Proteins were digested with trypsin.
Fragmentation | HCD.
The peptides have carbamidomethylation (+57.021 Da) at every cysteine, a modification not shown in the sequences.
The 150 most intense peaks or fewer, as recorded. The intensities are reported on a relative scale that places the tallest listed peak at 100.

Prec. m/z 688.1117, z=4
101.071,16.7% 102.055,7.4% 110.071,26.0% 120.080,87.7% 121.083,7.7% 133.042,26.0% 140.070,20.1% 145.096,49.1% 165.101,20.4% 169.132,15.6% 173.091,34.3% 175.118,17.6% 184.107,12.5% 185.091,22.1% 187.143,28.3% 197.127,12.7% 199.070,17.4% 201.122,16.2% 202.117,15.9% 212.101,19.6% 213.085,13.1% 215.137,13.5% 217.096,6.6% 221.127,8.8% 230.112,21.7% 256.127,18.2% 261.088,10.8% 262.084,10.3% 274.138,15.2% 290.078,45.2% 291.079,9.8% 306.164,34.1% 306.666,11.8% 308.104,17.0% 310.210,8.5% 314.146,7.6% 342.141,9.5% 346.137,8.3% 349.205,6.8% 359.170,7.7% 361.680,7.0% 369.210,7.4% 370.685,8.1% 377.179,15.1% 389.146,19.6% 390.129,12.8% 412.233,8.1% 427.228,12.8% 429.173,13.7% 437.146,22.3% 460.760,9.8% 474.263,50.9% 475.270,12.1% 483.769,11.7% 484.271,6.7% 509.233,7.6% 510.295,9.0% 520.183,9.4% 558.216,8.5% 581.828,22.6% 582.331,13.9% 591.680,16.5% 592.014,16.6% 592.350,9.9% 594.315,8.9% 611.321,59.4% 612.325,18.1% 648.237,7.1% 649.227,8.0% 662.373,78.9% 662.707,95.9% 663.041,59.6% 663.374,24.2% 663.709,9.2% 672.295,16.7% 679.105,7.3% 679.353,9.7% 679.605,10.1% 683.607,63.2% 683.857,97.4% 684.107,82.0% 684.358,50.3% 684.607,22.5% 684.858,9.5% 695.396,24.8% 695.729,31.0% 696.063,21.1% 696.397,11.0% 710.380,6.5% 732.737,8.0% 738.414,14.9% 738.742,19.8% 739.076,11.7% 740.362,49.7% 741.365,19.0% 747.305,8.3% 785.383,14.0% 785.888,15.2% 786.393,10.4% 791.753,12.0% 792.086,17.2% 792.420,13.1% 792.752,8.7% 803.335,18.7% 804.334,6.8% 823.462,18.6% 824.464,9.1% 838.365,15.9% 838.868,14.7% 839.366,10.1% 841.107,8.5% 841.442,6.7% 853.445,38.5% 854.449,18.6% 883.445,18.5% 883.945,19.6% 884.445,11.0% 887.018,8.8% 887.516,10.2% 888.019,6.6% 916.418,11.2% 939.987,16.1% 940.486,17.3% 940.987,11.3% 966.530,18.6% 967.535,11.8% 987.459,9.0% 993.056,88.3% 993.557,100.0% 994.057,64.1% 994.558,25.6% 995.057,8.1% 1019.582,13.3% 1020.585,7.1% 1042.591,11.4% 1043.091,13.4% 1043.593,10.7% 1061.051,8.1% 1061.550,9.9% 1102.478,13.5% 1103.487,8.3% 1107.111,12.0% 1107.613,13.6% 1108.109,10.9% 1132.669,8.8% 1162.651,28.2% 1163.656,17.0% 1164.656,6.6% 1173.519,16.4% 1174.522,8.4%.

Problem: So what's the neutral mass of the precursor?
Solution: A neutral mass of 2748.418 Da follows from (m/z − 1.00728) × 4.

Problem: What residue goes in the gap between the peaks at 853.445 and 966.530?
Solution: Gap: 113.085 | Match: leucine or isoleucine (L/I) | Residue mass: 113.084

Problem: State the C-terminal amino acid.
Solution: That is arginine (R).

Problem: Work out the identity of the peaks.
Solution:
y1 +R: 175.118
y4 +GLE: 474.263
y5 +H: 611.321
y5²⁺: 306.164
y6 +E: 740.362
y6²⁺: 370.685
y7 +L: 853.445
y7²⁺: 427.228
y8 +L: 966.530
y8²⁺: 483.769
y10 +PV: 1162.651
y10²⁺: 581.828
y15²⁺: 887.018
y15³⁺: 591.680
y17²⁺ +PD: 993.056
y17³⁺: 662.373
y18²⁺ +V: 1042.591
y18³⁺: 695.396
y19²⁺ +E: 1107.111
y19³⁺: 738.414
y20³⁺ +C: 791.753
b2 +QT: 230.112
b3 +F: 377.179
y6-H2O²⁺: 361.680
b2-H2O: 212.101
b2-NH3: 213.085
b3-H2O: 359.170
b4-NH3: 520.183
b5-H2O: 648.237
b5-NH3: 649.227
b6-H2O: 747.305
b11-H2O²⁺: 672.295
b13-H2O²⁺: 785.383
b15-H2O²⁺: 883.445
b16-H2O²⁺: 939.987
b18-H2O²⁺: 1061.051
a1: 101.071
a2: 202.117
prec-H2O⁴⁺: 683.607
prec-NH3⁴⁺: 683.857
int. VP-CO: 169.132
int. VP: 197.127
int. CE-CO: 262.084
int. CE: 290.078
int. FC: 308.104
int. IPV: 310.210
int. CEV: 389.146
int. FCE: 437.146
int. PDLDRI: 710.380
immonium E: 102.055
immonium H: 110.071
immonium F: 120.080
immonium C(cam): 133.042
immonium F iso1: 121.083
int. CE iso1: 291.079
y5²⁺ iso1: 306.666
y4 iso1: 475.270
y8²⁺ iso1: 484.271
y10²⁺ iso1: 582.331
y15³⁺ iso1: 592.014
y15³⁺ iso2: 592.350
y5 iso1: 612.325
y17³⁺ iso1: 662.707
y17³⁺ iso2: 663.041
y17³⁺ iso3: 663.374
prec-NH3⁴⁺ iso1: 684.107
prec-NH3⁴⁺ iso2: 684.358
prec-NH3⁴⁺ iso3: 684.607
y18³⁺ iso1: 695.729
y18³⁺ iso2: 696.063
y18³⁺ iso3: 696.397
y19³⁺ iso1: 738.742
y19³⁺ iso2: 739.076
y6 iso1: 741.365
b13-H2O²⁺ iso1: 785.888
b13-H2O²⁺ iso2: 786.393
y20³⁺ iso1: 792.086
y20³⁺ iso2: 792.420
y20³⁺ iso3: 792.752
y7 iso1: 854.449
b15-H2O²⁺ iso1: 883.945
b15-H2O²⁺ iso2: 884.445
y15²⁺ iso1: 887.516
y15²⁺ iso2: 888.019
b16-H2O²⁺ iso1: 940.486
b16-H2O²⁺ iso2: 940.987
y8 iso1: 967.535
y17²⁺ iso1: 993.557
y17²⁺ iso2: 994.057
y17²⁺ iso3: 994.558
y18²⁺ iso1: 1043.091
y18²⁺ iso2: 1043.593
b18-H2O²⁺ iso1: 1061.550
y19²⁺ iso1: 1107.613
y19²⁺ iso2: 1108.109
y10 iso1: 1163.656
y10 iso2: 1164.656

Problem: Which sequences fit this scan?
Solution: QTFCEVPDLDRIIPVLLEHGLER
Match probability: 99%

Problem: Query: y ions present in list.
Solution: y1, y4, y5, y6, y7, y8, y10, y15, y17, y18, y19 and y20.

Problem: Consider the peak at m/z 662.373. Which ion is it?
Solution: The ion y17³⁺ accounts for m/z 662.373: the last 17 residues (PDLDRIIPVLLEHGLER), charge 3+.

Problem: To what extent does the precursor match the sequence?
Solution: Since the calculated m/z is 688.1140, the error works out to -3.3 ppm.

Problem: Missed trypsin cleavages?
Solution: 1 left uncut: after R11.